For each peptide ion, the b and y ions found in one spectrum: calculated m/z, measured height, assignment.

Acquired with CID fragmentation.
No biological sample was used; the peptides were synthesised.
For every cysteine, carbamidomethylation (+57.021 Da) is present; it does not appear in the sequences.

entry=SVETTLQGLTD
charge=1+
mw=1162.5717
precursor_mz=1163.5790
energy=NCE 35
|| mass || Int. || annotation ||
|| 518.246 || 41 || b5 ||
|| 533.257 || 173 || y5 ||
|| 631.330 || 122 || b6 ||
|| 646.341 || 112 || y6 ||
|| 747.388 || 102 || y7 ||
|| 759.388 || 163 || b7 ||
|| 816.410 || 194 || b8 ||
|| 848.436 || 122 || y8 ||
|| 929.494 || 888 || b9 ||
|| 977.479 || 112 || y9 ||
|| 1030.542 || 1000 || b10 ||
|| 1076.547 || 71 || y10 ||

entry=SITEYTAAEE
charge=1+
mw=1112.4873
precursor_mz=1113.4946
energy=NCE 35
|| mass || Int. || annotation ||
|| 431.214 || 28 || b4 ||
|| 520.225 || 56 || y5 ||
|| 594.277 || 42 || b5 ||
|| 683.288 || 97 || y6 ||
|| 695.325 || 139 || b6 ||
|| 766.362 || 236 || b7 ||
|| 812.331 || 56 || y7 ||
|| 837.399 || 458 || b8 ||
|| 913.379 || 111 || y8 ||
|| 966.441 || 1000 || b9 ||

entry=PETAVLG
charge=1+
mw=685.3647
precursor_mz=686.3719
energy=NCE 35
|| mass || Int. || annotation ||
|| 227.103 || 50 || b2 ||
|| 328.150 || 100 || b3 ||
|| 359.229 || 10 || y4 ||
|| 399.187 || 120 || b4 ||
|| 460.277 || 30 || y5 ||
|| 498.256 || 670 || b5 ||
|| 589.319 || 20 || y6 ||
|| 611.340 || 1000 || b6 ||

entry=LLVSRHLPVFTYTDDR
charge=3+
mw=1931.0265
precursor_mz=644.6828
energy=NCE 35
|| mass || Int. || annotation ||
|| 227.175 || 40 || b2 ||
|| 290.146 || 350 || y2 ||
|| 326.244 || 10 || b3 ||
|| 353.722 || 80 || b6²⁺ ||
|| 385.669 || 20 || y6²⁺ ||
|| 405.173 || 30 || y3 ||
|| 410.264 || 210 || b7²⁺ ||
|| 458.790 || 90 || b8²⁺ ||
|| 459.204 || 100 || y7²⁺ ||
|| 506.221 || 150 || y4 ||
|| 508.324 || 330 || b9²⁺ ||
|| 508.738 || 220 || y8²⁺ ||
|| 557.264 || 460 || y9²⁺ ||
|| 569.377 || 160 || b5 ||
|| 581.858 || 180 || b10²⁺ ||
|| 613.806 || 110 || y10²⁺ ||
|| 632.382 || 140 || b11²⁺ ||
|| 669.284 || 230 || y5 ||
|| 682.336 || 10 || y11²⁺ ||
|| 706.436 || 230 || b6 ||
|| 713.914 || 70 || b12²⁺ ||
|| 760.386 || 20 || y12²⁺ ||
|| 764.438 || 40 || b13²⁺ ||
|| 770.332 || 310 || y6 ||
|| 803.902 || 220 || y13²⁺ ||
|| 819.520 || 850 || b7 ||
|| 821.951 || 1000 || b14²⁺ ||
|| 853.436 || 630 || y14²⁺ ||
|| 879.465 || 110 || b15²⁺ ||
|| 909.979 || 40 || y15²⁺ ||
|| 917.400 || 500 || y7 ||
|| 1015.641 || 50 || b9 ||
|| 1016.468 || 70 || y8 ||
|| 1113.521 || 230 || y9 ||
|| 1162.709 || 20 || b10 ||

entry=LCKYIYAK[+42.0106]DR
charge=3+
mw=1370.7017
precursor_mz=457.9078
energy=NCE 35
|| mass || Int. || annotation ||
|| 175.119 || 110 || y1 ||
|| 230.629 || 30 || y3²⁺ ||
|| 266.148 || 140 || y4²⁺ ||
|| 274.122 || 110 || b2 ||
|| 283.144 || 10 || b4²⁺ ||
|| 290.146 || 190 || y2 ||
|| 339.686 || 110 || b5²⁺ ||
|| 347.680 || 460 || y5²⁺ ||
|| 402.217 || 30 || b3 ||
|| 404.222 || 30 || y6²⁺ ||
|| 421.217 || 140 || b6²⁺ ||
|| 460.251 || 30 || y3 ||
|| 485.753 || 30 || y7²⁺ ||
|| 531.289 || 960 || y4 ||
|| 541.789 || 50 || b8²⁺ ||
|| 549.801 || 640 || y8²⁺ ||
|| 565.280 || 90 || b4 ||
|| 599.302 || 70 || b9²⁺ ||
|| 629.816 || 1000 || y9²⁺ ||
|| 678.364 || 260 || b5 ||
|| 694.352 || 470 || y5 ||
|| 807.436 || 20 || y6 ||
|| 841.428 || 60 || b6 ||
|| 912.465 || 10 || b7 ||
|| 970.499 || 40 || y7 ||

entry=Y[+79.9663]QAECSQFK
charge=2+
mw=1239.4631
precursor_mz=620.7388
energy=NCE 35
|| mass || Int. || annotation ||
|| 294.181 || 70 || y2 ||
|| 372.096 || 430 || b2 ||
|| 422.240 || 30 || y3 ||
|| 443.133 || 120 || b3 ||
|| 499.224 || 40 || y8²⁺ ||
|| 509.272 || 140 || y4 ||
|| 572.175 || 130 || b4 ||
|| 669.302 || 290 || y5 ||
|| 732.206 || 70 || b5 ||
|| 798.345 || 350 || y6 ||
|| 869.382 || 1000 || y7 ||
|| 947.296 || 60 || b7 ||
|| 1094.365 || 80 || b8 ||

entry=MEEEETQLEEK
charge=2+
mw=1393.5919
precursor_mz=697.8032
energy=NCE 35
|| mass || Int. || annotation ||
|| 261.090 || 421 || b2 ||
|| 276.155 || 197 || y2 ||
|| 323.674 || 26 || y5²⁺ ||
|| 390.133 || 250 || b3 ||
|| 405.198 || 263 || y3 ||
|| 438.719 || 66 || y7²⁺ ||
|| 503.240 || 26 || y8²⁺ ||
|| 518.282 || 421 || y4 ||
|| 519.176 || 316 || b4 ||
|| 567.762 || 132 || y9²⁺ ||
|| 632.283 || 184 || y10²⁺ ||
|| 646.341 || 303 || y5 ||
|| 648.218 || 290 || b5 ||
|| 747.388 || 724 || y6 ||
|| 749.266 || 105 || b6 ||
|| 876.431 || 500 || y7 ||
|| 877.324 || 316 || b7 ||
|| 990.408 || 303 || b8 ||
|| 1005.474 || 553 || y8 ||
|| 1119.451 || 197 || b9 ||
|| 1134.516 || 1000 || y9 ||
|| 1248.494 || 118 || b10 ||
|| 1263.559 || 105 || y10 ||

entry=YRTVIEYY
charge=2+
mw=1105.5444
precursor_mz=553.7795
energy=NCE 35
|| mass || Int. || annotation ||
|| 182.081 || 400 || y1 ||
|| 320.172 || 40 || b2 ||
|| 345.145 || 610 || y2 ||
|| 381.711 || 10 || b6²⁺ ||
|| 421.219 || 30 || b3 ||
|| 463.243 || 680 || b7²⁺ ||
|| 472.248 || 30 || y7²⁺ ||
|| 474.187 || 200 || y3 ||
|| 520.288 || 120 || b4 ||
|| 587.271 || 60 || y4 ||
|| 633.372 || 520 || b5 ||
|| 762.414 || 800 || b6 ||
|| 787.387 || 60 || y6 ||
|| 925.478 || 1000 || b7 ||

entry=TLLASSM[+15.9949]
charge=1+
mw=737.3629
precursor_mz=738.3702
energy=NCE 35
|| mass || Int. || annotation ||
|| 215.139 || 10 || b2 ||
|| 253.085 || 170 || y2 ||
|| 328.223 || 110 || b3 ||
|| 340.117 || 530 || y3 ||
|| 399.260 || 160 || b4 ||
|| 411.154 || 610 || y4 ||
|| 486.292 || 490 || b5 ||
|| 524.238 || 1000 || y5 ||
|| 573.324 || 330 || b6 ||
|| 637.323 || 40 || y6 ||

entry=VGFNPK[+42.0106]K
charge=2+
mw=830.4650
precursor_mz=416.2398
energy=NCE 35
|| mass || Int. || annotation ||
|| 147.113 || 140 || y1 ||
|| 157.097 || 260 || b2 ||
|| 304.166 || 190 || b3 ||
|| 317.218 || 110 || y2 ||
|| 338.195 || 740 || y5²⁺ ||
|| 366.706 || 40 || y6²⁺ ||
|| 515.261 || 30 || b5 ||
|| 528.314 || 800 || y4 ||
|| 675.382 || 960 || y5 ||
|| 685.367 || 260 || b6 ||
|| 732.404 || 1000 || y6 ||

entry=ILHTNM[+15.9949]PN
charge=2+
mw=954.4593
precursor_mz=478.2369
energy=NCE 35
|| mass || Int. || annotation ||
|| 227.175 || 12 || b2 ||
|| 230.114 || 650 || y2 ||
|| 290.166 || 25 || b5²⁺ ||
|| 364.234 || 88 || b3 ||
|| 365.153 || 12 || y6²⁺ ||
|| 377.149 || 62 || y3 ||
|| 412.210 || 112 || b7²⁺ ||
|| 421.695 || 50 || y7²⁺ ||
|| 465.282 || 25 || b4 ||
|| 579.325 || 50 || b5 ||
|| 592.240 || 38 || y5 ||
|| 726.360 || 1000 || b6 ||
|| 729.298 || 75 || y6 ||

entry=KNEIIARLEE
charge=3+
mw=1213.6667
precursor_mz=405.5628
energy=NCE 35
|| mass || Int. || annotation ||
|| 148.060 || 160 || y1 ||
|| 243.145 || 30 || b2 ||
|| 277.103 || 50 || y2 ||
|| 299.682 || 220 || b5²⁺ ||
|| 309.166 || 70 || y5²⁺ ||
|| 335.200 || 60 || b6²⁺ ||
|| 365.708 || 110 || y6²⁺ ||
|| 372.188 || 80 || b3 ||
|| 390.187 || 50 || y3 ||
|| 413.251 || 60 || b7²⁺ ||
|| 422.250 || 20 || y7²⁺ ||
|| 469.793 || 150 || b8²⁺ ||
|| 485.272 || 430 || b4 ||
|| 486.772 || 20 || y8²⁺ ||
|| 534.314 || 1000 || b9²⁺ ||
|| 543.793 || 40 || y9²⁺ ||
|| 546.288 || 50 || y4 ||
|| 598.356 || 60 || b5 ||
|| 617.325 || 380 || y5 ||
|| 730.409 || 50 || y6 ||